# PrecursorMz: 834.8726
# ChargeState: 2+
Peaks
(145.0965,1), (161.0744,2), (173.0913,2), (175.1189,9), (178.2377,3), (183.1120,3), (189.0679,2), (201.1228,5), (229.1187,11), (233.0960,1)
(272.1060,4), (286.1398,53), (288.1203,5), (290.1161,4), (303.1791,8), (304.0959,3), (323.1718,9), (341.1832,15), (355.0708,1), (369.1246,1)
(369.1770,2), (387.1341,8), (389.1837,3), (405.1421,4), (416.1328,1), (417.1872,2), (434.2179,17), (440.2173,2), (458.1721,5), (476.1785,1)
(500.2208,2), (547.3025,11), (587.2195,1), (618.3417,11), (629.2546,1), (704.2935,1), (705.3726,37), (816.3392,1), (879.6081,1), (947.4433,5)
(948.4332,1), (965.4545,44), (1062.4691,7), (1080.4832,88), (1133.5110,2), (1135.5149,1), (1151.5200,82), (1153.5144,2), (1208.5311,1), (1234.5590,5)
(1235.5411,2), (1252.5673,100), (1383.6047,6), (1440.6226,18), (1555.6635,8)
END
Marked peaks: 175.1189 -> y_1 | 303.1791 -> y_2 | 434.2179 -> y_3 | 547.3025 -> y_4 | 618.3417 -> y_5 | 705.3726 -> y_6 | 965.4545 -> y_8 | 1080.4832 -> y_9 | 1151.5200 -> y_10 | 1252.5673 -> y_11 | 1383.6047 -> y_12 | 1440.6226 -> y_13 | 1555.6635 -> y_14 | 229.1187 -> b_2 | 286.1398 -> b_3 | 704.2935 -> b_7 | 1235.5411 -> b_12 | 947.4433 -> y_8-H2O | 948.4332 -> y_8-NH3 | 1062.4691 -> y_9-H2O | 1133.5110 -> y_10-H2O | 1234.5590 -> y_11-H2O | 500.2208 -> b_5-H2O | 201.1228 -> a_2 | 145.0965 -> internal TA-CO | 161.0744 -> internal GM-CO | 173.0913 -> internal TA | 189.0679 -> internal GM | 233.0960 -> internal MT | 272.1060 -> internal GMT-H2O | 288.1203 -> internal TAD | 290.1161 -> internal GMT | 304.0959 -> internal DGM | 405.1421 -> internal DGMT
Hits:
1. LDGMTADEMSALMQR 99%
PTMs: none; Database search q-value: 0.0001

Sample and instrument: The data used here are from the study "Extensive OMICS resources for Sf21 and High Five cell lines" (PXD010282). The study covers Spodoptera frugiperda and Trichoplusia ni. Conditions of this sample: strain: High Five; material: cells; extract: tryptic peptides, high pH reversed-phase prefractionated; method: MaxQuant Andromeda peak list, HCD FTMS. The proteins were cleaved with trypsin. These are deconvoluted peaks, so an ion of higher charge, the precursor included, can appear at its 1+ m/z.